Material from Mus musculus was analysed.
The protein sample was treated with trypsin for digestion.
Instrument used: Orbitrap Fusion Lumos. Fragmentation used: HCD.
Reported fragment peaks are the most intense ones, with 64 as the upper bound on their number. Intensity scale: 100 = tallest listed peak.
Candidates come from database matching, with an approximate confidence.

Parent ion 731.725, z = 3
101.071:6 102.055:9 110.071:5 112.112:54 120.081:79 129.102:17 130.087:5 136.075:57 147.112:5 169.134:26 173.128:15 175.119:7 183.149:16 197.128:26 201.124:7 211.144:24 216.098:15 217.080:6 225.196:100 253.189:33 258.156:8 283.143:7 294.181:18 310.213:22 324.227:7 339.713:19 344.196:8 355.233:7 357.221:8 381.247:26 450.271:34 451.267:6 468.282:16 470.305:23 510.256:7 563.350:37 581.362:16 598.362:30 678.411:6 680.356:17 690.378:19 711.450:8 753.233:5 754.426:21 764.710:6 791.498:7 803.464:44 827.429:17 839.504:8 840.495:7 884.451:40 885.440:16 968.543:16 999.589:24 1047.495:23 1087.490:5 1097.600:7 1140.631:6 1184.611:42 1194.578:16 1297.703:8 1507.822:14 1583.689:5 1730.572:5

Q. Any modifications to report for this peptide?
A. None to report.

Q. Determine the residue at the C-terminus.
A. Residue: lysine (K).

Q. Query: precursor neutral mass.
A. Neutral mass = 3 × (m/z − 1.00728) = 2192.153 Da.

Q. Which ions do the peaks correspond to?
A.
120.081: imm F
129.102: y1-H2O
130.087: y1-NH3
136.075: imm Y
147.112: y1
294.181: y2
310.213: internal IPV
344.196: internal PVF
381.247: internal LGIP
510.256: y4
680.356: y6
690.378: b6
803.464: b7
827.429: y7
884.451: y8
999.589: b9
1047.495: y9
1194.578: y10

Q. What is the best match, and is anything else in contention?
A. KLDYLGIPVFYGFGLTDFK
Est. probability: 99%
Runners-up: n/a

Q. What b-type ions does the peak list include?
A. b6, b7 and b9.